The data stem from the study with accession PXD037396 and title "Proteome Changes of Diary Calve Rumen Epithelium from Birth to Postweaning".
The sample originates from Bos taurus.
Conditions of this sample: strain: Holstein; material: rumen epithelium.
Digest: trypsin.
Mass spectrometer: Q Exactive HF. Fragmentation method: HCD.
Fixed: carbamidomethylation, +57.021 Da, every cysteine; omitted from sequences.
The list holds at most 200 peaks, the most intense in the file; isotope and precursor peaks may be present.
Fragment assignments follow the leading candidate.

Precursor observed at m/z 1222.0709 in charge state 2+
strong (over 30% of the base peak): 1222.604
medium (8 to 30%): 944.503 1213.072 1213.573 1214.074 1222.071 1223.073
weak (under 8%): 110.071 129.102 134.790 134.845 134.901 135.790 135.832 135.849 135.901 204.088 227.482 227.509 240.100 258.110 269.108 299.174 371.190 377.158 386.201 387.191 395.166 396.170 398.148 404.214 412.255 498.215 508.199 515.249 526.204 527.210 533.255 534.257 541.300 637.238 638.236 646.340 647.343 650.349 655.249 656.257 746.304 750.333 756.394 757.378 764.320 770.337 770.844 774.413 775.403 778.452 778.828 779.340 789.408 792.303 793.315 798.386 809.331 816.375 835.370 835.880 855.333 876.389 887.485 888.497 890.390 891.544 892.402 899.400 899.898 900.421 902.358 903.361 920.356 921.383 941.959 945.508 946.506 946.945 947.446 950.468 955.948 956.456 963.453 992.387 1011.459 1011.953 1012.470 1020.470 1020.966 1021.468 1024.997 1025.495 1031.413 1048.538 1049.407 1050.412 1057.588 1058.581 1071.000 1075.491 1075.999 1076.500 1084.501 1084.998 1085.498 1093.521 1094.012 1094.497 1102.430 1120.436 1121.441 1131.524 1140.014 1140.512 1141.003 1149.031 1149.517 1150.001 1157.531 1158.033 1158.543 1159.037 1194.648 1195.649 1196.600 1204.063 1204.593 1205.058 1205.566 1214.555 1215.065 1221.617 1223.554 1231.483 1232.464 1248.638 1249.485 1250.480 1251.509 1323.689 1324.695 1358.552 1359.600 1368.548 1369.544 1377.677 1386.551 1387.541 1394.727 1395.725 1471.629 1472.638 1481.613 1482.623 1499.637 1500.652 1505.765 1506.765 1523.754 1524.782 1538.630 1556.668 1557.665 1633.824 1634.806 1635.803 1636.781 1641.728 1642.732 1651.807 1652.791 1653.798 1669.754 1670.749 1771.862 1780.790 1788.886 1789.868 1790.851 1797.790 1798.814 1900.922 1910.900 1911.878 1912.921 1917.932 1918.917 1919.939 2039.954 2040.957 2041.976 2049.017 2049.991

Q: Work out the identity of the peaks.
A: y3 = 404.21; y4 = 533.26; y5 = 646.34; y6 = 774.41; y7 = 887.49; y8 = 944.50; y9 = 1057.59; y10 = 1194.65; y11 = 1323.69; y12 = 1394.73; y13 = 1523.75; y14 = 1651.81; y15 = 1788.89; y16 = 1917.93; y17++ = 1025.00; y18++ = 1093.52; y19++ = 1157.53; b2 = 258.11; b3 = 395.17; b4 = 526.20; b5 = 655.25; b6 = 792.30; b7 = 920.36; b8 = 1049.41; b9 = 1120.44; b10 = 1249.49; b11 = 1386.55; b12 = 1499.64; b12++ = 750.33; b13 = 1556.67; b13++ = 778.83; b14 = 1669.75; b14++ = 835.37; b15 = 1797.79; b15++ = 899.40; b16 = 1910.90; b16++ = 955.95; b17 = 2039.95; b17++ = 1020.47; b18++ = 1084.50; b19++ = 1149.03; y1-H2O = 129.10; y3-H2O = 386.20; y3-NH3 = 387.19; y4-H2O = 515.25; y6-H2O = 756.39; y6-NH3 = 757.38; y12-NH3 = 1377.68; y13-H2O = 1505.77; y14-H2O = 1633.82; y14-NH3 = 1634.81; y15-NH3 = 1771.86; y16-NH3 = 1900.92; y16-H2O++ = 950.47; y18-NH3++ = 1085.00; b2-H2O = 240.10; b3-H2O = 377.16; b4-H2O = 508.20; b5-H2O = 637.24; b7-H2O = 902.36; b8-H2O = 1031.41; b9-H2O = 1102.43; b10-H2O = 1231.48; b10-NH3 = 1232.46; b11-H2O = 1368.55; b12-H2O = 1481.61; b13-H2O = 1538.63; b15-NH3 = 1780.79; b15-H2O++ = 890.39; b16-H2O++ = 946.95; b16-NH3++ = 947.45; b17-H2O++ = 1011.46; b17-NH3++ = 1011.95; b18-H2O++ = 1075.49; b18-NH3++ = 1076.00; b19-H2O++ = 1140.01; a4 = 498.22; a11 = 1358.55; a12 = 1471.63; precursor-H2O++ = 1213.07; precursor-NH3++ = 1213.57; precursor++ = 1222.07; HM internal = 269.11; QLE internal = 371.19; HME internal = 398.15; LGLQ internal = 412.26; H immonium = 110.07; b3 13C = 396.17; b4 13C = 527.21; y4 13C = 534.26; b5-H2O 13C = 638.24; y5 13C = 647.34; b5 13C = 656.26; b15++ 13C = 899.90; b7-H2O 13C = 903.36; y8 13C = 945.51; y8 13C2 = 946.51; b16++ 13C = 956.46; b17++ 13C = 1020.97; b17++ 13C2 = 1021.47; y17++ 13C = 1025.50; b8 13C = 1050.41; b18-NH3++ 13C = 1076.50; y18-NH3++ 13C = 1085.50; b9 13C = 1121.44; b19-H2O++ 13C = 1140.51; y10 13C = 1195.65; precursor-NH3++ 13C = 1214.07; b10 13C = 1250.48; y11 13C = 1324.70; b11-H2O 13C = 1369.54; y12 13C = 1395.73; a12 13C = 1472.64; b12-H2O 13C = 1482.62; b12 13C = 1500.65; y13-H2O 13C = 1506.77; b13 13C = 1557.67; y14-NH3 13C = 1635.80; b14 13C = 1670.75; b17 13C = 2040.96; b17 13C2 = 2041.98

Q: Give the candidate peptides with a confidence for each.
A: EQHMEHQEAEHLGLQLEQEK
Confidence: near certain

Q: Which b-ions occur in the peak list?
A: b2, b3, b4, b5, b6, b7, b8, b9, b10, b11, b12, b13, b14, b15, b16, b17, b18 and b19.